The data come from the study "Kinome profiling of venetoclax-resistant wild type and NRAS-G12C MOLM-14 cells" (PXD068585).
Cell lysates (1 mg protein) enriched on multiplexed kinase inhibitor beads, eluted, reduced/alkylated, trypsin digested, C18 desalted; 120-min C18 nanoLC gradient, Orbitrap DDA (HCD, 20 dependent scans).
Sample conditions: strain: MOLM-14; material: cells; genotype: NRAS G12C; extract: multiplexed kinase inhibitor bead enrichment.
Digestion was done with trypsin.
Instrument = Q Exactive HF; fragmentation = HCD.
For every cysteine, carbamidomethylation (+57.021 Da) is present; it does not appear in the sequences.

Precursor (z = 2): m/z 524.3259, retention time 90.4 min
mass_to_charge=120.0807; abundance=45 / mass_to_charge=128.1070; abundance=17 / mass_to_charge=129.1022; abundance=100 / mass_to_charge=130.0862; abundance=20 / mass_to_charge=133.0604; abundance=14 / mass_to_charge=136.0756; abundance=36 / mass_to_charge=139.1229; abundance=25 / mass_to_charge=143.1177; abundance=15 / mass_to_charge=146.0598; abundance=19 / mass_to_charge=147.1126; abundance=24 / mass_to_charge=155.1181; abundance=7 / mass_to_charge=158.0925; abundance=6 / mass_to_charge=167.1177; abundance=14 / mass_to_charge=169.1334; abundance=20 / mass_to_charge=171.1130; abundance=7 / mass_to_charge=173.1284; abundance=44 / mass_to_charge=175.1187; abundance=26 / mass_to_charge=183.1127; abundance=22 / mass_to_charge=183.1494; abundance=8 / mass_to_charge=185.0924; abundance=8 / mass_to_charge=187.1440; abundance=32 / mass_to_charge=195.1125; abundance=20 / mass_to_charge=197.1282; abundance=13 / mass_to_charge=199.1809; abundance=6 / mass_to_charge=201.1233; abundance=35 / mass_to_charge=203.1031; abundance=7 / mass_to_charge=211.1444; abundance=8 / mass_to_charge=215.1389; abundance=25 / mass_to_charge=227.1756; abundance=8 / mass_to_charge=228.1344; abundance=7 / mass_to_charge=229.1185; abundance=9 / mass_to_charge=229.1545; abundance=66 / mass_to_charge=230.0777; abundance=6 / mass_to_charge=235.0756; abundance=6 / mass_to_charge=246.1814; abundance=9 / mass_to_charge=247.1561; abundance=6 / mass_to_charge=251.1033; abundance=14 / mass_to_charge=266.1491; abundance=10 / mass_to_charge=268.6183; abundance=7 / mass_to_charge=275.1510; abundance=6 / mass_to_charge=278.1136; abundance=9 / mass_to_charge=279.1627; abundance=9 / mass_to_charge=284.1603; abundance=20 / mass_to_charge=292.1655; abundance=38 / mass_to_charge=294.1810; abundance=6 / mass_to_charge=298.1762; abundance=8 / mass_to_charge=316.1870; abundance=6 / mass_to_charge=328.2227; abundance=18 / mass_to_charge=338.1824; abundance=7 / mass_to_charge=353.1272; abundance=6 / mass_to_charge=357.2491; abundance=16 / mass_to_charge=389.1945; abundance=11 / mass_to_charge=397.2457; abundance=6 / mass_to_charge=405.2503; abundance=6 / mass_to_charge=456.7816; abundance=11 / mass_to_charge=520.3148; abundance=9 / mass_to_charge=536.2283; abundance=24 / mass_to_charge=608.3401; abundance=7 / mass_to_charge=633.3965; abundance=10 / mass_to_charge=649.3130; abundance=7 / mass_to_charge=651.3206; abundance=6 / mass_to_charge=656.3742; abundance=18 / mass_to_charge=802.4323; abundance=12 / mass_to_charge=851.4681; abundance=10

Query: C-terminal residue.
L/I = leucine or isoleucine.

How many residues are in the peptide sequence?
Residues: 9.

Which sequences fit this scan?
VTTLLYKPI - 99%

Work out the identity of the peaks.
- 229.1545: y2
- 357.2491: y3
- 520.3148: y4
- 633.3965: y5
- 201.1233: b2
- 211.1444: y2-H2O
- 183.1127: b2-H2O
- 284.1603: b3-H2O
- 397.2457: b4-H2O
- 173.1284: a2
- 298.1762: internal-TTL-H2O
- 316.1870: internal-TTL
- 328.2227: internal-TLL
- 405.2503: internal-LYK
- 136.0756: immonium Y